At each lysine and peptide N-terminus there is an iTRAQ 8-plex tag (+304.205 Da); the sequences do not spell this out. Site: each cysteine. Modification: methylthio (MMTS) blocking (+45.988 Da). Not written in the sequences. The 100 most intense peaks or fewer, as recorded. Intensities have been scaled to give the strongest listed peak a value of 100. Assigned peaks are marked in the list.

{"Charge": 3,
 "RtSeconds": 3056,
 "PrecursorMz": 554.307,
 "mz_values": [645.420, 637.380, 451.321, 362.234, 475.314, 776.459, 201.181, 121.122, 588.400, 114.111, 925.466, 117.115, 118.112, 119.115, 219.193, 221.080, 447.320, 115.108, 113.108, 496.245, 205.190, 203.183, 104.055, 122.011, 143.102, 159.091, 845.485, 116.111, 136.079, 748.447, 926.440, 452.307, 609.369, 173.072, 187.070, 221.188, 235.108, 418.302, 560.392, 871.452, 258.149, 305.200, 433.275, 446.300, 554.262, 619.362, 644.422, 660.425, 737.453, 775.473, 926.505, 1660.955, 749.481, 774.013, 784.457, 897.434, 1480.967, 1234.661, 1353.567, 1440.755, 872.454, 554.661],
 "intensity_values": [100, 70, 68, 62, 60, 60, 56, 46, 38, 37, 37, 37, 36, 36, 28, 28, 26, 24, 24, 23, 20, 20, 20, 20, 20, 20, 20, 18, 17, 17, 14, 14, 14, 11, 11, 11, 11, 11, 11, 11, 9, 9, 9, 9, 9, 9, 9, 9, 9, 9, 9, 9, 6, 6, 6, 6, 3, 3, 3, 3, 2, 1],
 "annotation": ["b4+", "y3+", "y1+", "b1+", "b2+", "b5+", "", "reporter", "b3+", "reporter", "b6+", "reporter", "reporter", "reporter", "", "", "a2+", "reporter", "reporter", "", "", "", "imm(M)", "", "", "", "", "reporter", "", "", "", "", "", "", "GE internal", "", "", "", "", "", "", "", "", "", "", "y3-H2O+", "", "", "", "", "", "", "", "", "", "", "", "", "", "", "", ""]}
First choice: GLLGMCVGEK (99%)
Modifications: only the fixed ones
Chemical formula: C57[13C]14H125N17[15N]2O19S3
Bond coverage: 8 of 9
Source protein: Peptidyl-prolyl cis-trans isomerase FKBP9 (FKBP9, O95302)
Species: Homo sapiens
Order taken from the database: G8-E9

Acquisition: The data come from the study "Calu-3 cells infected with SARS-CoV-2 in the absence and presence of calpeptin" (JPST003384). Species: Homo sapiens. Sample details: strain: Calu-3; material: cells. The proteins underwent trypsin digestion. Acquisition was done on TripleTOF 5600.